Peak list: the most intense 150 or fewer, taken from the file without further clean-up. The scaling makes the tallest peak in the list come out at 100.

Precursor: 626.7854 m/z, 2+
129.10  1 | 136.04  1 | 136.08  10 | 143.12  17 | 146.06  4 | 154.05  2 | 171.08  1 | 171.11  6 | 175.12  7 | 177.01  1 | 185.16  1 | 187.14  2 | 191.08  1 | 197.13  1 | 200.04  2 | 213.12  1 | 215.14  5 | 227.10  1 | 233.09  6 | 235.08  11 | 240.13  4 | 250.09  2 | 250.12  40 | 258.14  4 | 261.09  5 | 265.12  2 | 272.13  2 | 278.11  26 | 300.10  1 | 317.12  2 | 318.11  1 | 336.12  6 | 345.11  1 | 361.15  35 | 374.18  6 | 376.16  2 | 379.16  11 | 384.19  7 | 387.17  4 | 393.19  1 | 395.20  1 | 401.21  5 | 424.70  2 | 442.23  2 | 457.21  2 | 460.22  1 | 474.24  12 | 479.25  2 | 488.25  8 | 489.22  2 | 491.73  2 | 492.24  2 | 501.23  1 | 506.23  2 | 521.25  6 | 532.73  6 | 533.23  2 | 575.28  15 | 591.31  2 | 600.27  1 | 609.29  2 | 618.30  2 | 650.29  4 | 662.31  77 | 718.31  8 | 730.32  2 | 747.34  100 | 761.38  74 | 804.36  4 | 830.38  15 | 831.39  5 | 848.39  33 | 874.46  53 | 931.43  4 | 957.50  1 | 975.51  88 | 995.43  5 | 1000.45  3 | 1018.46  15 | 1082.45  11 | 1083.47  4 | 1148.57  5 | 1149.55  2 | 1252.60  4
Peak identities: 143.12 a2; 171.11 b2; 175.12 y1; 240.13 b3-H2O; 258.14 b3; 318.11 int. SM[Oxidation]T-H2O; 336.12 int. SM[Oxidation]T; 374.18 y5^2; 376.16 y2-NH3; 387.17 b4-H2O; 393.19 y2; 424.70 y6^2; 442.23 b5-CH4SO; 506.23 b5; 521.25 y3; 532.73 y8-H2O^2; 650.29 y4; 730.32 y5-NH3; 747.34 y5; 830.38 y6-H2O; 831.39 y6-H2O isotope; 848.39 y6; 931.43 y7-CH4SO; 995.43 y7; 1018.46 y8-CH4SO; 1082.45 y8
Sequence: GISM[Oxidation]TPEQW[Dioxidation]R
Match probability: 0.90
Other possibilities: none
Modified residues: oxidation on M4 and dioxidation on W9
Elemental formula: C52H81N15O19S
Theoretical neutral mass: 1251.5554 Da
Error: +0.7 ppm
Share of listed intensity explained: 32%
Backbone bonds with an ion: 8 of 9
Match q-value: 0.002
Organism: Trichoplusia ni
Precursor neutral mass: 1251.556 Da

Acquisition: The study's record names Spodoptera frugiperda and Trichoplusia ni. Proteins were digested with trypsin. Note that fragments of known charge are reported as if singly charged.